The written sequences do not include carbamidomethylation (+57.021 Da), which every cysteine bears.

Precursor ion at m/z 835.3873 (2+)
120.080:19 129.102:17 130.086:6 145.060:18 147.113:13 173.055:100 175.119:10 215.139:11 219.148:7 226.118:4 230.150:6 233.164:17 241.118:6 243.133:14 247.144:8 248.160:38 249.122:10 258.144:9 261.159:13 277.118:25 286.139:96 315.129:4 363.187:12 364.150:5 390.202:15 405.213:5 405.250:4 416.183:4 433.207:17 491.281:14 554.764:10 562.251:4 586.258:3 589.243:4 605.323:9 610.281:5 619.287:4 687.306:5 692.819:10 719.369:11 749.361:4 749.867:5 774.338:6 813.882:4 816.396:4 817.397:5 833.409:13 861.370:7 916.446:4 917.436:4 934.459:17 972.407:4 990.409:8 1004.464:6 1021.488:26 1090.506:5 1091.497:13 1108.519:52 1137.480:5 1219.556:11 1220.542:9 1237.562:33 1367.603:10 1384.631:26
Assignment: [Carbamyl]-ELFESSTNNNKDTK
Reliability: 99%
Mods: carbamylation on the N-terminus
Mass error: +0.6 ppm
Explained intensity: 86%
Source protein: Unconventional myosin-VI (MYO6, Q9UM54)
Location: 619-632
Organism: Homo sapiens
Peak labels: 120.080: Imm-F, 129.102: y1-H2O+, 130.086: y1-NH3+, 145.060: a1+, 147.113: y1+, 173.055: b1+, 230.150: y2-H2O+, 233.164: internal-LF-CO, 248.160: y2+, 249.122: internal-FE-CO, 258.144: a2+, 261.159: internal-LF, 277.118: internal-FE, 286.139: b2+, 363.187: y3+, 364.150: internal-FES, 390.202: internal-LFE, 405.213: a3+, 433.207: b3+, 491.281: y4+, 554.764: y10++, 562.251: b4+, 605.323: y5+, 610.281: y11-H2O++, 619.287: y11++, 692.819: y12++, 719.369: y6+, 749.361: y13++, 749.867: y13++ iso1, 833.409: y7+, 916.446: y8-H2O+, 917.436: y8-NH3+, 934.459: y8+, 1004.464: y9-NH3+, 1021.488: y9+, 1090.506: y10-H2O+, 1091.497: y10-NH3+, 1108.519: y10+, 1219.556: y11-H2O+, 1220.542: y11-NH3+, 1237.562: y11+, 1367.603: y12-NH3+, 1384.631: y12+

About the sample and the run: Sample origin: Homo sapiens. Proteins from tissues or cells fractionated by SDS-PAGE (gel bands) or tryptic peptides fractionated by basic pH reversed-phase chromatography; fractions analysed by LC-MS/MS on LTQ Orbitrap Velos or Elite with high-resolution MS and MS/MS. Digest: trypsin. Spectra were acquired by HCD fragmentation.